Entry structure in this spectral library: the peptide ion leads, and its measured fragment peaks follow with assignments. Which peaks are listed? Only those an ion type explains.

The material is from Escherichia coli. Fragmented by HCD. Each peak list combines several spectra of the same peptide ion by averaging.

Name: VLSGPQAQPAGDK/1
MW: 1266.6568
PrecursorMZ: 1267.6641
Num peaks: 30
101.07 8 imm. Q
129.10 3 y1-H2O+
283.14 8 internal GPQ
319.16 3 y3+
341.15 10 internal PAGD
370.17 7 internal SGPQ
487.25 100 y5+
522.27 3 internal PQAQP
564.32 2 b6-H2O+
565.31 2 b6-NH3+
582.33 3 b6+
597.30 12 y6-H2O+
598.28 24 y6-NH3+
615.30 11 y6+
625.37 2 a7+
635.35 6 b7-H2O+
653.36 21 b7+
668.34 9 y7-H2O+
686.35 19 y7+
753.43 3 a8+
763.41 9 b8-H2O+
764.39 8 b8-NH3+
781.42 29 b8+
911.46 13 y9+
949.51 3 b10+
968.47 15 y10+
1055.51 20 y11+
1121.57 2 b12+
1168.58 3 y12+
1250.64 6 prec-NH3+
Confidence: 99%

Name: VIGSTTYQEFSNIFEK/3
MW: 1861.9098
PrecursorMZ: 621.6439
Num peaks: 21
129.10 15 y1-H2O+
130.09 11 y1-NH3+
136.08 100 imm. Y
147.11 19 y1+
185.16 72 a2+
200.14 10 internal NI-CO
202.08 10 internal SN
213.16 22 b2+
228.13 9 internal NI
258.11 10 internal QE
258.14 13 y2-H2O+
276.16 12 y2+
292.13 10 internal YQ
423.22 32 y3+
536.31 10 y4+
541.30 11 b6-H2O+
650.35 11 y5+
737.38 31 y6+
884.45 27 y7+
1013.49 21 y8+
1124.53 11 y9-NH3+
Confidence: 99%

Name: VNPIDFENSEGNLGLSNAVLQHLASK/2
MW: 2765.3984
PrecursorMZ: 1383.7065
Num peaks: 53
211.14 16 internal PI
214.12 66 b2+
234.15 12 y2+
305.18 34 y3+
311.17 39 b3+
325.19 14 internal NPI
326.17 94 internal PID
396.26 19 a4+
418.27 37 y4+
424.26 15 b4+
440.21 15 internal NPID
473.24 17 internal PIDF
522.26 8 b5-NH3+
539.28 16 b5+
555.33 74 y5+
602.28 33 internal PIDFE
665.37 10 y6-H2O+
666.36 15 y6-NH3+
669.33 11 b6-NH3+
683.38 43 y6+
686.35 20 b6+
796.47 79 y7+
815.39 22 b7+
895.54 27 y8+
929.43 12 b8+
966.57 23 y9+
1016.47 11 b9+
1080.62 24 y10+
1114.57 24 y21++
1145.51 11 b10+
1167.65 65 y11+
1172.09 15 y22++
1268.15 18 y24-H2O++
1268.64 45 y24-NH3++
1277.15 89 y24++
1280.73 21 y12+
1316.59 11 b12+
1320.74 11 y13-NH3+
1337.76 100 y13+
1374.70 17 prec-H2O++
1375.20 37 prec-NH3++
1412.64 9 b13-NH3+
1429.66 18 b13+
1450.84 35 y14+
1564.88 17 y15+
1621.90 61 y16+
1750.95 24 y17+
1837.97 37 y18+
1935.00 13 y19-NH3+
1952.03 37 y19+
2064.04 10 y20-NH3+
2081.06 23 y20+
2228.14 18 y21+
Confidence: 99%

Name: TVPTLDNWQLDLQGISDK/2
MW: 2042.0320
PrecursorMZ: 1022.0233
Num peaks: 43
143.12 8 internal GI-CO
147.11 33 y1+
159.09 15 imm. W
171.11 49 internal GI
173.13 100 a2+
181.10 55 internal PT-H2O
187.14 11 internal TL-CO
197.13 8 internal VP
199.11 64 internal PT
201.12 28 b2+
215.14 9 internal TL
230.08 5 internal DN
244.13 5 y2-H2O+
262.14 25 y2+
294.18 30 internal PTL-H2O
312.19 12 internal PTL
315.14 9 internal WQ
330.17 7 internal TLD
331.16 6 y3-H2O+
343.16 9 internal LDN
349.17 96 y3+
414.20 10 internal DLQG
416.16 8 internal DNW
427.22 71 internal PTLD
429.19 7 internal NWQ
462.26 14 y4+
519.28 76 y5+
541.26 22 internal PTLDN
544.22 6 internal DNWQ
629.32 8 y6-H2O+
630.31 22 y6-NH3+
647.34 29 y6+
727.34 17 internal PTLDNW
760.42 42 y7+
875.45 47 y8+
988.53 49 y9+
1098.58 7 y10-H2O+
1099.57 21 y10-NH3+
1116.59 38 y10+
1302.67 25 y11+
1416.72 19 y12+
1531.74 23 y13+
1644.83 13 y14+
Confidence: 99%